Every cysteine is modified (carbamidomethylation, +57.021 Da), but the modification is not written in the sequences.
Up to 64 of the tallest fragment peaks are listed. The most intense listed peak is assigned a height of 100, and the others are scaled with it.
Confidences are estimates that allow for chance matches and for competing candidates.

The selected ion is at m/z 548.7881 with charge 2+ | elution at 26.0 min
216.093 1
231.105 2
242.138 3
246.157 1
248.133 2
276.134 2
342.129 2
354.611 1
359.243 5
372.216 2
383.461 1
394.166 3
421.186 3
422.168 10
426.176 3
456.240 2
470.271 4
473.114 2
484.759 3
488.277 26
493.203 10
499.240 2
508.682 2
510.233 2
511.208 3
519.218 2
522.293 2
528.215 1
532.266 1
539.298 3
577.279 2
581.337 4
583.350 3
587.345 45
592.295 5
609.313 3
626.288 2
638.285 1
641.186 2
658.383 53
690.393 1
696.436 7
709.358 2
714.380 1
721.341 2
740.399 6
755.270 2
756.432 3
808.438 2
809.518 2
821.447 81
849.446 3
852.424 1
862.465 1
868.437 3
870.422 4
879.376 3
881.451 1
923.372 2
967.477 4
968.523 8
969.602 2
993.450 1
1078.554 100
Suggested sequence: QFYAVEIAR (very strong, 99%)
Mods: none; Monoisotopic mass: 1095.5713 Da; Mass error: -8.8 ppm; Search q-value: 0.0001; Protein match: Protein PBDC1 homolog (PDIGIT_LOCUS9176, A0A9W4UJL7); Position in protein: 128-136; Species: Periconia digitata
Ion assignments: y2 at 246.157, b2 at 276.134, y3 at 359.243, b3-H2O at 421.186, b3-NH3 at 422.168, y4-H2O at 470.271, y8^2 at 484.759, y4 at 488.277, b4-NH3 at 493.203, b4 at 510.233, y5 at 587.345, b5 at 609.313, y6 at 658.383, y7 at 821.447, y8 at 968.523

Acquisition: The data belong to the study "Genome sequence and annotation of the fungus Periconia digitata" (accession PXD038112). This sample is of Periconia digitata origin. Sample conditions: strain: Y3 (CNCM I-4278); material: mycelium. The proteins had been digested by trypsin. These spectra were measured on timsTOF Pro.